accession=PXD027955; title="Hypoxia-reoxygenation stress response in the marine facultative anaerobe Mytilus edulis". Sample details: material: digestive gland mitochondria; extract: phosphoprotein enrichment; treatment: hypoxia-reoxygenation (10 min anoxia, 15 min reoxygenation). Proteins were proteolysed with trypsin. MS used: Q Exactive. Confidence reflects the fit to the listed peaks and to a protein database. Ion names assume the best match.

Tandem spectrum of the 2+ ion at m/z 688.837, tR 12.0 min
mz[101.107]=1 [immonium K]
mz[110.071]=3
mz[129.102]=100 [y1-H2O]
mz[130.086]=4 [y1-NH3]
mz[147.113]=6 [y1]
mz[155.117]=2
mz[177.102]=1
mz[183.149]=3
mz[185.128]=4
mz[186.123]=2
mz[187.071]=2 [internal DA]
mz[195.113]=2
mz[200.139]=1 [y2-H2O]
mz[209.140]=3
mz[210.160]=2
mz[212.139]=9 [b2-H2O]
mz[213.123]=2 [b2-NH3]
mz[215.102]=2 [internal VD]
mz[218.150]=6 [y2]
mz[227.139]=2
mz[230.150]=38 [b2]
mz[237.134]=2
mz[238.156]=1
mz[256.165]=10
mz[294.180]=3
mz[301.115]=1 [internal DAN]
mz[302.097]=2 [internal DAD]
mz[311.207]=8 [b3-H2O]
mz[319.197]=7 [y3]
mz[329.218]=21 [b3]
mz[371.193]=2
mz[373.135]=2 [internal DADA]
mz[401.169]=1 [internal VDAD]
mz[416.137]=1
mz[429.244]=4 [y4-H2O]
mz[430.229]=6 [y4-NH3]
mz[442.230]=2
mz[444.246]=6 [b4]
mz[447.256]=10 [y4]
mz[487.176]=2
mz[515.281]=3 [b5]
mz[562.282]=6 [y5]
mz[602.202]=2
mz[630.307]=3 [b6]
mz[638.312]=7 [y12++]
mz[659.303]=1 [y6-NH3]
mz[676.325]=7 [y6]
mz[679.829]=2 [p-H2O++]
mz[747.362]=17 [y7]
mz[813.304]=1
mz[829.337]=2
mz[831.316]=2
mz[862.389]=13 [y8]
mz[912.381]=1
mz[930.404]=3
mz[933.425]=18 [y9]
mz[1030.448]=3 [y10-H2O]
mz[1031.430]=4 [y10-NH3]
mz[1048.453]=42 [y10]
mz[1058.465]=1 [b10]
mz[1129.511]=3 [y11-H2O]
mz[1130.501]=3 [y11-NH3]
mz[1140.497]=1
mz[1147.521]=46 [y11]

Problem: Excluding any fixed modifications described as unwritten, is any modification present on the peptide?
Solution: No.

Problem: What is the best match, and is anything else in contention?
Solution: TKVDADANDQTAK (99%)

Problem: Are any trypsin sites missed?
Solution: The enzyme failed to cut after K2, giving a count of 1.

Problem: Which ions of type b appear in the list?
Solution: b2, b3, b4, b5, b6 and b10.

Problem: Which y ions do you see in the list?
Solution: y1, y2, y3, y4, y5, y6, y7, y8, y9, y10, y11 and y12.